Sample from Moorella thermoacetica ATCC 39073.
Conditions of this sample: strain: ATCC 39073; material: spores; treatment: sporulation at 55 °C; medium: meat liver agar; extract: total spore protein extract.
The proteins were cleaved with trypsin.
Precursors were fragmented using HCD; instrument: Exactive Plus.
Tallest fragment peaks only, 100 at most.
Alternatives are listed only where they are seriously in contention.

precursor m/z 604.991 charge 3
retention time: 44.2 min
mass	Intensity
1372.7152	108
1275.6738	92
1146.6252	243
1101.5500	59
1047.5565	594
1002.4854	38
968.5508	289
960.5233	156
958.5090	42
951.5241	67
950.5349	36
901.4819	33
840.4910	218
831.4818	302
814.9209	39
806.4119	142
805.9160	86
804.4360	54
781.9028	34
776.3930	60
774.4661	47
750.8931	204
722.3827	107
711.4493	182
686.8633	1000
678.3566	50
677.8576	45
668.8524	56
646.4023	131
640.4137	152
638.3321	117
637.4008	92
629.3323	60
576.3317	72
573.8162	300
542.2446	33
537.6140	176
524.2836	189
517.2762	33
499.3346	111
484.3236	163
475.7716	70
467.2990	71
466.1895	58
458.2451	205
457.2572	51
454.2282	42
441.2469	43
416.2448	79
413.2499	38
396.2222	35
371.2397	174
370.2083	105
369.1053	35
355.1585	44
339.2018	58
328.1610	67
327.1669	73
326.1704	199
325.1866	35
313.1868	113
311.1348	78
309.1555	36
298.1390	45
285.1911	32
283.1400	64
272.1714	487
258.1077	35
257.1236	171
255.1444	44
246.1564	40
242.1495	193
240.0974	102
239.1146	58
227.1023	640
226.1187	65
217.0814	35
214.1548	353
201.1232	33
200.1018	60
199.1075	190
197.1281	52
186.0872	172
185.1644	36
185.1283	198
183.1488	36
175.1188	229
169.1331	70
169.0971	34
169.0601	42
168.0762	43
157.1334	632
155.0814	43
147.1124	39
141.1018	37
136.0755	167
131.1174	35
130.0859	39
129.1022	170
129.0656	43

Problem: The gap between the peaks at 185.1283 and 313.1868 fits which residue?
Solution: Between the peaks lies a gap of 128.0585, matching glutamine (Q), for which the residue mass is 128.0586.

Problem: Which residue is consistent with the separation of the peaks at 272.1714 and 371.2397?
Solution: With a residue mass of 99.0684, valine (V) matches the gap of 99.0683.

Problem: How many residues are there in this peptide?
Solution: Peptide length = 17 residues.

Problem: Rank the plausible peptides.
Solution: ALQGAPEVSEGQFKVPR (confidence 99%)

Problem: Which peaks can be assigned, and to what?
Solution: 175.1188 y1 | 272.1714 y2 | 371.2397 y3 | 499.3346 y4 | 646.4023 y5 | 774.4661 y6 | 831.4818 y7 | 416.2448 y7++ | 960.5233 y8 | 1047.5565 y9 | 524.2836 y9++ | 1146.6252 y10 | 573.8162 y10++ | 1275.6738 y11 | 638.3321 y11++ | 1372.7152 y12 | 686.8633 y12++ | 722.3827 y13++ | 750.8931 y14++ | 814.9209 y15++ | 185.1283 b2 | 313.1868 b3 | 370.2083 b4 | 441.2469 b5 | 255.1444 y2-NH3 | 629.3323 y11-H2O++ | 677.8576 y12-H2O++ | 678.3566 y12-NH3++ | 805.9160 y15-H2O++ | 806.4119 y15-NH3++ | 157.1334 a2 | 285.1911 a3 | 413.2499 a5 | 129.0656 internal-GA | 141.1018 internal-AP-CO | 169.0971 internal-AP | 169.1331 internal-VP-CO | 186.0872 internal-QG | 197.1281 internal-VP | 199.1075 internal-PE-CO | 214.1548 internal-LQ-CO | 217.0814 internal-SE | 226.1187 internal-GAP | 227.1023 internal-PE | 242.1495 internal-LQ | 257.1236 internal-QGA | 298.1390 internal-APE | 326.1704 internal-PEV | 355.1585 internal-GAPE | 542.2446 internal-PEVSE

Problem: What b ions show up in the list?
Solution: b2, b3, b4 and b5.